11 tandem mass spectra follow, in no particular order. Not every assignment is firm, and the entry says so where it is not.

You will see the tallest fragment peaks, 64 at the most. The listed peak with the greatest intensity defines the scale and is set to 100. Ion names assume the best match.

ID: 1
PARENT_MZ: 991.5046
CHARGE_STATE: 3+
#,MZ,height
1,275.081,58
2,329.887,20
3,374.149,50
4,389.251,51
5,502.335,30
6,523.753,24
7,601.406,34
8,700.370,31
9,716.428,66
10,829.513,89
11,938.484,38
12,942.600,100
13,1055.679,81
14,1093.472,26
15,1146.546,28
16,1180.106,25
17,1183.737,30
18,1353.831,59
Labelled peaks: -
Rank 1: no reliable match

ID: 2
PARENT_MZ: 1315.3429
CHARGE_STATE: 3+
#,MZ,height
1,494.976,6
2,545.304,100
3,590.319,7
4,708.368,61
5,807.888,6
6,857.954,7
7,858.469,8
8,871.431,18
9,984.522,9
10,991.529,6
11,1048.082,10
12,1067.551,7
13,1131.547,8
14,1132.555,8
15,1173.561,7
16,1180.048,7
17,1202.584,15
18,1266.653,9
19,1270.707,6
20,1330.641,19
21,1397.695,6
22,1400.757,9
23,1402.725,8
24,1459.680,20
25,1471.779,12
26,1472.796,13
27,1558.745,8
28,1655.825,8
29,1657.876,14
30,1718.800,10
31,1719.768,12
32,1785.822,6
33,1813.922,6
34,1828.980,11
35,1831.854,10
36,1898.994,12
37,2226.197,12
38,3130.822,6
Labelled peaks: -
Rank 1: unidentified

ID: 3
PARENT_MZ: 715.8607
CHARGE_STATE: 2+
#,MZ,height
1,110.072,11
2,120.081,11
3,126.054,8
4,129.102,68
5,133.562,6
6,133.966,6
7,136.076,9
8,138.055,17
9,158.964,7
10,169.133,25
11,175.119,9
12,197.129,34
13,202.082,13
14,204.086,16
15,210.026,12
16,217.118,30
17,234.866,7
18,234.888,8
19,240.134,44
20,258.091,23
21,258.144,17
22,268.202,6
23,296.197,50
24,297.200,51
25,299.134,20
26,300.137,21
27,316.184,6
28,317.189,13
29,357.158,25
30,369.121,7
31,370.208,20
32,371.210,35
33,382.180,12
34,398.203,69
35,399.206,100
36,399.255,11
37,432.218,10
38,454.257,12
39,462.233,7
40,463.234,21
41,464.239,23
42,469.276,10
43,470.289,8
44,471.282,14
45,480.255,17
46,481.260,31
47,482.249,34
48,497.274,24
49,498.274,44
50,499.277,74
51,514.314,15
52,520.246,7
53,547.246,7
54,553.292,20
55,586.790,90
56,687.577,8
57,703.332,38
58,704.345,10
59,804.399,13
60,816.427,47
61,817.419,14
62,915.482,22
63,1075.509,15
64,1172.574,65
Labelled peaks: -
Rank 1: none found

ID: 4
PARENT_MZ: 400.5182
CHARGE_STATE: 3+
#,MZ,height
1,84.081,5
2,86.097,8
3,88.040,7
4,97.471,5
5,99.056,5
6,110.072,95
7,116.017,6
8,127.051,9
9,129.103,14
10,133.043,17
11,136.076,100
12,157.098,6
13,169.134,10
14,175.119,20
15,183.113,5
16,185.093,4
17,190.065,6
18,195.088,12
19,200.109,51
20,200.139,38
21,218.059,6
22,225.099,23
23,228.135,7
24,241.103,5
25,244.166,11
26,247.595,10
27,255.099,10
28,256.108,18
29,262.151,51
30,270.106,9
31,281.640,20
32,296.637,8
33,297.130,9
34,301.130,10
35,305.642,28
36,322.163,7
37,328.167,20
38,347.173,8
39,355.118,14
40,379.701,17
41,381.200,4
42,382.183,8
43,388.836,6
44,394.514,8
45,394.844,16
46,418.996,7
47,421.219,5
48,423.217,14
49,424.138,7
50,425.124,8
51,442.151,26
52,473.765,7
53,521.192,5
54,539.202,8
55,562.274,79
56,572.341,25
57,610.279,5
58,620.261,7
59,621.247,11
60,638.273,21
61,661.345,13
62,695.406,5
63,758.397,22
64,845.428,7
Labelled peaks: 175.119 -> y1+ +R | 262.151 -> y2+ +S | 200.109 -> y3++ +H | 562.274 -> y4+ +Y | 281.640 -> y4++ | 661.345 -> y5+ +V | 758.397 -> y6+ +P | 379.701 -> y6++ | 845.428 -> y7+ +S | 423.217 -> y7++ | 328.167 -> y8+++ +H | 347.173 -> y9+++ +G | 218.059 -> b2+ +C[Carbamidomethyl]G | 355.118 -> b3+ +H | 442.151 -> b4+ +S | 539.202 -> b5+ +P | 270.106 -> b5++ | 638.273 -> b6+ +V | 381.200 -> y3-H2O+ | 382.183 -> y3-NH3+ | 424.138 -> b4-H2O+ | 521.192 -> b5-H2O+ | 620.261 -> b6-H2O+ | 133.043 -> a1+ | 190.065 -> a2+ | 610.279 -> a6+ | 394.514 -> prec-H2O+++ | 394.844 -> prec-NH3+++ | 157.098 -> SP-CO internal | 185.093 -> SP internal | 195.088 -> GH internal | 225.099 -> HS internal | 301.130 -> YH internal | 421.219 -> HSPV internal | 110.072 -> immonium H | 136.076 -> immonium Y
Rank 1: C[Carbamidomethyl]GHSPVYHSR [99%]
Theoretical neutral mass: 1198.5302 Da
Protein's organism: Homo sapiens

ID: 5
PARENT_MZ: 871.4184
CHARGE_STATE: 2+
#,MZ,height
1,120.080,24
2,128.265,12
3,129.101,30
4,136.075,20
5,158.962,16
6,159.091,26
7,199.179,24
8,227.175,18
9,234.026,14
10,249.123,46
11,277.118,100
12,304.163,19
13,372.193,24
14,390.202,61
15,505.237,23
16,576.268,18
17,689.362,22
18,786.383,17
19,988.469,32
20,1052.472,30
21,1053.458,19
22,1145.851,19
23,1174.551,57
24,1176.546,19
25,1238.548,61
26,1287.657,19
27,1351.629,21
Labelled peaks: 304.163 -> y2+ +ER | 505.237 -> y4+ +SN | 576.268 -> y5+ +A | 1238.548 -> y10+ | 1351.629 -> y11+ +I | 277.118 -> b2+ +EF | 390.202 -> b3+ +L | 689.362 -> b5+ +IW | 1052.472 -> b8+ +TM[Oxidation]D | 786.383 -> y7-H2O+ | 988.469 -> y9-CH4SO+ | 1174.551 -> y10-CH4SO+ | 372.193 -> b3-H2O+ | 249.123 -> a2+ | 199.179 -> LI-CO internal | 227.175 -> LI internal | 120.080 -> immonium F | 159.091 -> immonium W | 1053.458 -> b8+ iso1
Rank 1: EFLIWTM[Oxidation]DIASNER at M+1 [99%]
Theoretical neutral mass: 1739.8189 Da
Protein's organism: Homo sapiens

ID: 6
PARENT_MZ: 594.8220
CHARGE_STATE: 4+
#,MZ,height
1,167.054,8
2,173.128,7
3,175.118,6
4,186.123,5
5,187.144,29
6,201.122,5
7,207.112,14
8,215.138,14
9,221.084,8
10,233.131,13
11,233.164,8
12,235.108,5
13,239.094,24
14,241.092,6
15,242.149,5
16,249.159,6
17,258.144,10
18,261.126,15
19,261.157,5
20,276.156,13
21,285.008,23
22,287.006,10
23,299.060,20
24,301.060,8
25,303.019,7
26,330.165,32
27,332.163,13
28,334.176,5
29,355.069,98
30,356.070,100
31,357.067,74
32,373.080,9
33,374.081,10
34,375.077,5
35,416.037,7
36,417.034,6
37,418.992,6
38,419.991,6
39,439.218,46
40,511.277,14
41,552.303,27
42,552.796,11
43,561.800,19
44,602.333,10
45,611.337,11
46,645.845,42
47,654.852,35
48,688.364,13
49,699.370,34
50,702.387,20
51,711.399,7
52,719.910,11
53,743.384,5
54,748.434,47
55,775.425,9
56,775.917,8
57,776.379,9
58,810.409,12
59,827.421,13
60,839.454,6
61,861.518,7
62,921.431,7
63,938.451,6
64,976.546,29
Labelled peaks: 276.156 -> y2+ +EK | 439.218 -> y3+ +Y | 552.303 -> y4+ +I | 699.370 -> y5+ +F | 827.421 -> y6+ +Q | 261.126 -> b2+ +M[Oxidation]L | 332.163 -> b3+ +A | 688.364 -> b6+ +LKD | 511.277 -> b9++ +PVH | 561.800 -> b10++ +T | 611.337 -> b11++ +V | 654.852 -> b12++ +S | 711.399 -> b13++ +L | 775.425 -> b14++ +Q | 839.454 -> b15++ +Q | 258.144 -> y2-H2O+ | 810.409 -> y6-NH3+ | 938.451 -> y7-NH3+ | 552.796 -> b10-H2O++ | 602.333 -> b11-H2O++ | 645.845 -> b12-H2O++ | 702.387 -> b13-H2O++ | 233.131 -> a2+ | 775.917 -> b14++ iso1
Rank 1: M[Oxidation]LALKDPVHTVSLQQFIYEK [99%]
Theoretical neutral mass: 2375.2559 Da
Protein's organism: Homo sapiens

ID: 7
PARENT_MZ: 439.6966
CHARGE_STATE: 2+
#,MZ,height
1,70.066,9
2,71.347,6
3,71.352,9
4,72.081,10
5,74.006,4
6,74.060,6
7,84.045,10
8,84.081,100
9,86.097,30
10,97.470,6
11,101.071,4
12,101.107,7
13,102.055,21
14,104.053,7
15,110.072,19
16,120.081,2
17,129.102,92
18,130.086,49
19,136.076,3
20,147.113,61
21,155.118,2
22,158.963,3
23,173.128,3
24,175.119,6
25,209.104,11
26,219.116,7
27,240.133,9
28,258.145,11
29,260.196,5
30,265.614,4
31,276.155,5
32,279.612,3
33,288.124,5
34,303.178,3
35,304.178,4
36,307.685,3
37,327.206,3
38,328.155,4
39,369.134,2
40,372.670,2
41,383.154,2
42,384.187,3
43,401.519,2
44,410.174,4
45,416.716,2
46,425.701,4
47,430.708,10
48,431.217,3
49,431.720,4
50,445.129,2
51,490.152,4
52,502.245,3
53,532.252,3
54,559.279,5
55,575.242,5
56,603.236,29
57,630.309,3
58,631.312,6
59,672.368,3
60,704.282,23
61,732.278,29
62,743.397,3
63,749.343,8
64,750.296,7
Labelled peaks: -
Rank 1: unassigned

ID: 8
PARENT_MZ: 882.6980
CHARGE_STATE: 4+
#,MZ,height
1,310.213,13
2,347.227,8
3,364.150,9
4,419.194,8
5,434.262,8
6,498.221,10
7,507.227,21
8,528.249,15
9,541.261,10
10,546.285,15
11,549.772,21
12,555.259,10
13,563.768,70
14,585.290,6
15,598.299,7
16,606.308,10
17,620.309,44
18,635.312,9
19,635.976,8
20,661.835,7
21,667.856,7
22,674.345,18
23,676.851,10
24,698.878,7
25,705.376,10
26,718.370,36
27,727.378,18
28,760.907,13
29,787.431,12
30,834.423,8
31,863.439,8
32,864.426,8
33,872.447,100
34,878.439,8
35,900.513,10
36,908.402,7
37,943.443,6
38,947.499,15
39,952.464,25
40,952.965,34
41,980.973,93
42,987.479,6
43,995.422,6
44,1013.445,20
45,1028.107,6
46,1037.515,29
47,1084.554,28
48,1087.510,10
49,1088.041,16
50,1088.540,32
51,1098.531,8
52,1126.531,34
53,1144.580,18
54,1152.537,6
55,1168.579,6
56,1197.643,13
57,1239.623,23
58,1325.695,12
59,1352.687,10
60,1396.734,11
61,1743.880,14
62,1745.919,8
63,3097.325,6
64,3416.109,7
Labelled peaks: 347.227 -> y3+ +SLK | 434.262 -> y4+ +S | 705.376 -> y7+ +EAA | 834.423 -> y8+ +E | 947.499 -> y9+ +L | 1084.554 -> y10+ +H | 1197.643 -> y11+ +L | 1325.695 -> y12+ +Q | 1396.734 -> y13+ +A | 698.878 -> y13++ | 1743.880 -> y16+ +PSY | 872.447 -> y16++ | 952.464 -> y17++ +C[Carbamidomethyl] | 635.312 -> y17+++ | 980.973 -> y18++ +G | 1037.515 -> y19++ +L | 1088.041 -> y20++ +T | 1144.580 -> y21++ +L | 1013.445 -> b10+ | 507.227 -> b10++ | 1126.531 -> b11+ +L | 563.768 -> b11++ | 1239.623 -> b12+ +L | 620.309 -> b12++ | 1352.687 -> b13+ +L | 676.851 -> b13++ | 727.378 -> b14++ +T | 863.439 -> y16-H2O++ | 943.443 -> y17-H2O++ | 995.422 -> b10-H2O+ | 498.221 -> b10-H2O++ | 555.259 -> b11-NH3++ | 667.856 -> b13-H2O++ | 718.370 -> b14-H2O++ | 1098.531 -> a11+ | 419.194 -> PSYA internal | 952.965 -> y17++ iso1 | 1088.540 -> y20++ iso1
Rank 1: AAGSSC[Carbamidomethyl]HITQLLLTLGC[Carbamidomethyl]PSYAQLHLEEAASSLK at M+1 [99%]
Theoretical neutral mass: 3525.7596 Da
Protein's organism: Homo sapiens

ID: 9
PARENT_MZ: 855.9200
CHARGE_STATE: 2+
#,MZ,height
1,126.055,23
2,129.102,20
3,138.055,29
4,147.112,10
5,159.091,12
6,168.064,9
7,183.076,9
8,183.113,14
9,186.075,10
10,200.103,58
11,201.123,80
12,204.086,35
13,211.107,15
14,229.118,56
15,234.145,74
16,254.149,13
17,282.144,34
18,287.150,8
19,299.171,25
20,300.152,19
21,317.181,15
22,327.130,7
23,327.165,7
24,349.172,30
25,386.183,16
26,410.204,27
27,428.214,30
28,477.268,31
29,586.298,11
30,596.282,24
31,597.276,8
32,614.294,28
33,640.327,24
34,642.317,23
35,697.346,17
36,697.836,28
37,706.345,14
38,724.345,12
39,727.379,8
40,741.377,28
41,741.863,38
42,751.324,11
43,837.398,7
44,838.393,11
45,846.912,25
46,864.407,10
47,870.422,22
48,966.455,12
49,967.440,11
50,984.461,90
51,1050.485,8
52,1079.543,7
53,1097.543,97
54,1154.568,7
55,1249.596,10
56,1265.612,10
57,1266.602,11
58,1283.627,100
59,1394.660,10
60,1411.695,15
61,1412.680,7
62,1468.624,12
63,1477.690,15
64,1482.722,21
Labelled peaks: -
Rank 1: unidentified

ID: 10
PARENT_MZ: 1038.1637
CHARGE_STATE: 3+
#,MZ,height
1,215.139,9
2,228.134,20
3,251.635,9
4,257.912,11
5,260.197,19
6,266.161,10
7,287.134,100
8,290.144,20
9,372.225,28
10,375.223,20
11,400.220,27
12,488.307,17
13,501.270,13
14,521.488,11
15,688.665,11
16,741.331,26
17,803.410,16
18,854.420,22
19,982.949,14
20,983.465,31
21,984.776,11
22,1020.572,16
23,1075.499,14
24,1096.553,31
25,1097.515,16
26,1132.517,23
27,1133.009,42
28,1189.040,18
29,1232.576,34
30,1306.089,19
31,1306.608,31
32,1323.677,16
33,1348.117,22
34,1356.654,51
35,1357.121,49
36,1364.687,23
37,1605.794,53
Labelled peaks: 290.144 -> y2+ +DR | 741.331 -> y5+ +C[Carbamidomethyl]YK | 854.420 -> y6+ +I | 983.465 -> y7+ +E | 1096.553 -> y8+ +L | 1323.677 -> y10+ +NL | 1605.794 -> y13+ +PNA | 803.410 -> y13++ | 1075.499 -> y18++ | 1132.517 -> y19++ +N | 1189.040 -> y20++ +L | 1232.576 -> y21++ +S | 1306.089 -> y22++ +F | 1356.654 -> y23++ +T | 287.134 -> b3+ +TAN | 400.220 -> b4+ +I | 501.270 -> b5+ +T | 1348.117 -> y23-NH3++ | 372.225 -> a4+ | 215.139 -> IT internal | 228.134 -> NI internal | 1133.009 -> y19++ iso1 | 1306.608 -> y22++ iso1
Rank 1: TANITFSLNADDENPNANLLEIC[Carbamidomethyl]YKDR at M+1 [99%]
Theoretical neutral mass: 3110.4615 Da
Protein's organism: Homo sapiens

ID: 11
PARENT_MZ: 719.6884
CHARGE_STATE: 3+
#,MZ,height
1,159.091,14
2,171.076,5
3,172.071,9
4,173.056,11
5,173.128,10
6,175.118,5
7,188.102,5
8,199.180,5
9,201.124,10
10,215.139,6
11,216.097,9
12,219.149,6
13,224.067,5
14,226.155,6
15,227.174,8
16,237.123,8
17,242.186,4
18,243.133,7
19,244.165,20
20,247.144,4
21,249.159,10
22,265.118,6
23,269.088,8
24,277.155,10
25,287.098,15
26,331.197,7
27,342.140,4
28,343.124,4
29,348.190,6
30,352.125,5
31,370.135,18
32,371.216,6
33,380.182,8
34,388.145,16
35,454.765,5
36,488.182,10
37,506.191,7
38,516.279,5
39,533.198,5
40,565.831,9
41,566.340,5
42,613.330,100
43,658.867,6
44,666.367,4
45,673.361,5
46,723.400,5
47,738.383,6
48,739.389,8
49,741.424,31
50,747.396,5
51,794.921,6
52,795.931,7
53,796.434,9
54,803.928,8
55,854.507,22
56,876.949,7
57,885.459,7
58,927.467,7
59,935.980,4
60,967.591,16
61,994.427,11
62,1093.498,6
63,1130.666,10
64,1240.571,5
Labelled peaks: -
Rank 1: no peptide assigned

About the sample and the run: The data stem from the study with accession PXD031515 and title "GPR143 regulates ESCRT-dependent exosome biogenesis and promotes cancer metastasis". The sample was sourced from Homo sapiens. What were the spectra measured on? Q Exactive.